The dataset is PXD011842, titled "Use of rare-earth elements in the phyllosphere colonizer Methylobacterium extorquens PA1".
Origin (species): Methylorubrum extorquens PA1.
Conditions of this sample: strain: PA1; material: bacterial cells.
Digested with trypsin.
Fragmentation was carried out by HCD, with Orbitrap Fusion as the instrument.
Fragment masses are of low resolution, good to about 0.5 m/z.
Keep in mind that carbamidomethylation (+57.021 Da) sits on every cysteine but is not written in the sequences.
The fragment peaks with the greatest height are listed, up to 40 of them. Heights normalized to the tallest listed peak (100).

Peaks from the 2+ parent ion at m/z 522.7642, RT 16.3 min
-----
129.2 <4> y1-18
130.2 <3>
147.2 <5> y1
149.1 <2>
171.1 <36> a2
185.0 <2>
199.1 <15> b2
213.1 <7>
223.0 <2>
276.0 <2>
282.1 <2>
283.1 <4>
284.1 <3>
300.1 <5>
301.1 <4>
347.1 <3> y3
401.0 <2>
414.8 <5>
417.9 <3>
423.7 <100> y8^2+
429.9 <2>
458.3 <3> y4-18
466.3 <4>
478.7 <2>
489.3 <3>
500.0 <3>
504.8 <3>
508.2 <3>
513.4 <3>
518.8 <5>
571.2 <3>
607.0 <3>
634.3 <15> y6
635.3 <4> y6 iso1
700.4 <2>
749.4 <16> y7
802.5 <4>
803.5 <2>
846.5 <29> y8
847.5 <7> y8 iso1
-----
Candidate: VVPDSAEAEK
Est. probability: 0.99
Mods: none | Molecular formula: C44H73N11O18 | Bonds covered: 5 of 9 | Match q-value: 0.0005 | Stretches of unproven order: S5-E7, A8-E9